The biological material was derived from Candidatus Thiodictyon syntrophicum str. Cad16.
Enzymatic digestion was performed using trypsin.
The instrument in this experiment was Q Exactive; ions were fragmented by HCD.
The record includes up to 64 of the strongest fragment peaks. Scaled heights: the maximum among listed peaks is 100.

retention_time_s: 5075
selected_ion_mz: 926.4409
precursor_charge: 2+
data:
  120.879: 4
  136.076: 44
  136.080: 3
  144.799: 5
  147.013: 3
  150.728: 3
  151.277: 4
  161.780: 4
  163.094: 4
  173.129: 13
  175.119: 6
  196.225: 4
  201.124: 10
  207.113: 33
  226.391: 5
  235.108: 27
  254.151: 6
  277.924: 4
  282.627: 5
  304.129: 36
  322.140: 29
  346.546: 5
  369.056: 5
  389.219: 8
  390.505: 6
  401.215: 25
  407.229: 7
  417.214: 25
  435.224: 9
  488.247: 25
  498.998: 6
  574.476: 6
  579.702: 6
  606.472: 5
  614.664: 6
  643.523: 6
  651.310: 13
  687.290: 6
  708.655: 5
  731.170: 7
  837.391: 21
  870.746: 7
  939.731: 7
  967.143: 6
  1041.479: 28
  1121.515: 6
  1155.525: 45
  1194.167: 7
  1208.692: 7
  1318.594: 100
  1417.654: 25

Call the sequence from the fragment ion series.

A neutral mass of 1850.867 Da follows from the precursor at m/z 926.4409 with charge 2+.

y ions, from the C-terminus, starting at water plus a proton (19.018):
y1 175.119: +156.101 = R
y3 401.215: +226.096 = a gap that may be E + P (this step gives no order)
y4 488.247: +87.032 = S
y5 651.310: +163.063 = Y
y6 837.391: +186.081 = W
y8 1041.479: +204.088 = a gap that may be F + G (this step gives no order)
y9 1155.525: +114.046 = N
y10 1318.594: +163.069 = Y
y11 1417.654: +99.060 = V
Between the last y ion and the whole peptide (MH+): 434.22 = an open gap

Reading from the N-terminal end, the b series starts at a proton (1.007):
b2 235.108: +234.101 = a gap that may be A + Y, or F + S, or H + P (this step gives no order)
b3 322.140: +87.032 = S
b4 435.224: +113.084 = L/I

That gives (234.101 Da)SLVYN(204.088 Da)WYS(226.096 Da)R; these steps do not settle the rest. Leu and Ile weigh the same, so both are written L.

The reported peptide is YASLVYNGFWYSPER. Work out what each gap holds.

234.101 Da is YA, whose residues add up to 234.100.
204.088 Da is GF, whose residues add up to 204.090.
226.096 Da is PE, whose residues add up to 226.095.
Calculated mass 1850.863 Da; observed 1850.867 Da.

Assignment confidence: firm, 99%
Fragment matches: 175.119 y(1)+ | 401.215 y(3)+ | 488.247 y(4)+ | 651.310 y(5)+ | 837.391 y(6)+ | 1041.479 y(8)+ | 1155.525 y(9)+ | 1318.594 y(10)+ | 1417.654 y(11)+ | 235.108 b(2)+ | 322.140 b(3)+ | 435.224 b(4)+ | 304.129 b(3)-H2O+ | 417.214 b(4)-H2O+ | 207.113 a(2)+ | 407.229 a(4)+ | 173.129 int. SL-CO | 201.124 int. SL | 136.076 Imm-Y